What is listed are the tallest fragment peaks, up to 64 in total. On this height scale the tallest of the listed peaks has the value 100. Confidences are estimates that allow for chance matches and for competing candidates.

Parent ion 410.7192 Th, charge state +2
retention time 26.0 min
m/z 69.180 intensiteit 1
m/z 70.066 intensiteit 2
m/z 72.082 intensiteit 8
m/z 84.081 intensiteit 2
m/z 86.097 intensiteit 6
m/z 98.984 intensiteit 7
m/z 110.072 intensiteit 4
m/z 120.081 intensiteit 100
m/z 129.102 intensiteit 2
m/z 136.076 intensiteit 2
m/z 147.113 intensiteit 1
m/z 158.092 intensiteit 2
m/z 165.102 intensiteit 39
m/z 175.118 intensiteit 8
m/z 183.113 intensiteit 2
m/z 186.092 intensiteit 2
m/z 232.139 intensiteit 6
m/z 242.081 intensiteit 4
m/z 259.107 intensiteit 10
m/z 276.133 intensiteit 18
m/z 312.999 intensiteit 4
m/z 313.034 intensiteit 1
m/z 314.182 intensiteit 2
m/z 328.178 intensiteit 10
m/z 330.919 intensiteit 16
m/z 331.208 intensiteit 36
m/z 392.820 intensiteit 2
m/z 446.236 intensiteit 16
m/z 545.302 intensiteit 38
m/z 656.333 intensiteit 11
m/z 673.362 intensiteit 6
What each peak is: [(120.081, "immonium F"), (545.302, "y5+"), (331.208, "y3+"), (276.133, "b2+"), (446.236, "y4+"), (656.333, "y6-NH3+"), (259.107, "b2-NH3+"), (328.178, "y6-H2O++"), (175.118, "y1+"), (72.082, "immonium V"), (673.362, "y6+"), (232.139, "y2+"), (314.182, "y3-NH3+"), (158.092, "y1-NH3+")]
Peptide candidates:
1. FQVDVGR (prob. 0.99)
PTMs: none
Formula: C36H57N11O11
Monoisotopic mass: 819.4239 Da
Precursor error: -0.1 ppm
Matched intensity: 73%
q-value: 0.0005
Neutral mass: 819.424 Da

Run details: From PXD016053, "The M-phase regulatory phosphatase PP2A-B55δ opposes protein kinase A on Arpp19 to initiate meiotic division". Species of origin: Xenopus laevis. Peptides were produced with trypsin as the protease. MS instrument: Q Exactive Plus.